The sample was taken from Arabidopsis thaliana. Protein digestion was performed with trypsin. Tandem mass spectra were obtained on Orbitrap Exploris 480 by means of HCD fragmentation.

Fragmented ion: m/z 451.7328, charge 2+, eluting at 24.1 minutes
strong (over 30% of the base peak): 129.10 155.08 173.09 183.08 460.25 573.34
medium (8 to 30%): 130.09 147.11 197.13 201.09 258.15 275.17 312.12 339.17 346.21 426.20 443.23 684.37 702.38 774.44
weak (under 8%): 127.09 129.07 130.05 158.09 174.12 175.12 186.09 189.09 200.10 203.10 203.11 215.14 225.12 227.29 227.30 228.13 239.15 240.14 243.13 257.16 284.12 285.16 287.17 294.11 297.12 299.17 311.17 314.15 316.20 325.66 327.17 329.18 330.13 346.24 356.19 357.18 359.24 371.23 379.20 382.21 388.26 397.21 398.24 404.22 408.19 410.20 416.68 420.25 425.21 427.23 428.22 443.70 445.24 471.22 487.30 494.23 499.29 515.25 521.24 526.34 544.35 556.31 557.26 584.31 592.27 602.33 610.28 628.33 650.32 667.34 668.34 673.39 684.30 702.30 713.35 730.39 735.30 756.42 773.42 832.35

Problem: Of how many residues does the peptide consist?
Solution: Residues: 8.

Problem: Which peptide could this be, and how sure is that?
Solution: EAELNAQK
Reliability: almost certain

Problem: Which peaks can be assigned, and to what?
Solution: [(129.10, "y1-H2O"), (130.09, "y1-NH3"), (147.11, "y1"), (158.09, "internal NA-CO"), (173.09, "a2"), (183.08, "b2-H2O"), (186.09, "internal NA"), (200.10, "internal AQ"), (201.09, "b2"), (215.14, "internal EL-CO"), (225.12, "internal EL-H2O"), (228.13, "internal LN"), (243.13, "internal EL"), (257.16, "y2-H2O"), (258.15, "y2-NH3"), (275.17, "y2"), (287.17, "y5++"), (299.17, "internal LNA"), (312.12, "b3-H2O"), (314.15, "internal NAQ"), (329.18, "y3-NH3"), (330.13, "b3"), (339.17, "internal ELN-H2O"), (346.21, "y3"), (357.18, "internal ELN"), (427.23, "internal LNAQ"), (428.22, "internal AELN"), (460.25, "y4"), (556.31, "y5-NH3"), (557.26, "b5"), (573.34, "y5"), (610.28, "b6-H2O"), (684.37, "y6-H2O"), (702.38, "y6"), (773.42, "y7")]